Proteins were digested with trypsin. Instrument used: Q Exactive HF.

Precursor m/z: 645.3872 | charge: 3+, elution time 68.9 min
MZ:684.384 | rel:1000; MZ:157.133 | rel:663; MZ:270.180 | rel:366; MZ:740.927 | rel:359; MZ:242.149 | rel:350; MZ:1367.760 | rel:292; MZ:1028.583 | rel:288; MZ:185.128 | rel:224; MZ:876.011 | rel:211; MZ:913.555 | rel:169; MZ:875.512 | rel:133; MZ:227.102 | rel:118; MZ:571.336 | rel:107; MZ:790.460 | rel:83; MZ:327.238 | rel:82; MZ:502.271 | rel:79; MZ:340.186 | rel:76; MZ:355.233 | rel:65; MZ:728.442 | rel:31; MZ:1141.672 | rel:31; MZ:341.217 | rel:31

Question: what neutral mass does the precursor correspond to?
The neutral mass is 1933.140 Da, from (m/z − 1.00728) × 3.

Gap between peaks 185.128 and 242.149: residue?
The observed gap, 57.021, agrees with the residue mass of glycine (G), 57.021.

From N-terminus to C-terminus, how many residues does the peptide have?
The peptide is 19 residues long.

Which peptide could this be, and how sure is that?
AIGLVLPELN[Deamidated]GKLIGAAQR
Estimated probability: 99%

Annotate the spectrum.
a2 157.133
b2 185.128
int PE 227.102
b3 242.149
int GLV 270.180
a4 327.238
int LPE 340.186
b4 355.233
y5 502.271
y11 2+ 571.336
y13 2+ 684.384
y7 728.442
y14 2+ 740.927
y15 2+ 790.460
y17 2+ 875.512
y17 2+ M+1 876.011
y9 913.555
y10 1028.583
y11 1141.672
y13 1367.760

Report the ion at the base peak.
What appears at m/z 684.384 is y13 2+, namely the last 13 residues (PELNGKLIGAAQR), charge 2+.

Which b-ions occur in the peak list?
b2, b3 and b4.

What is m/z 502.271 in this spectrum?
The peak at m/z 502.271 is assigned to y5, which represents the last 5 residues (GAAQR), charge 1+.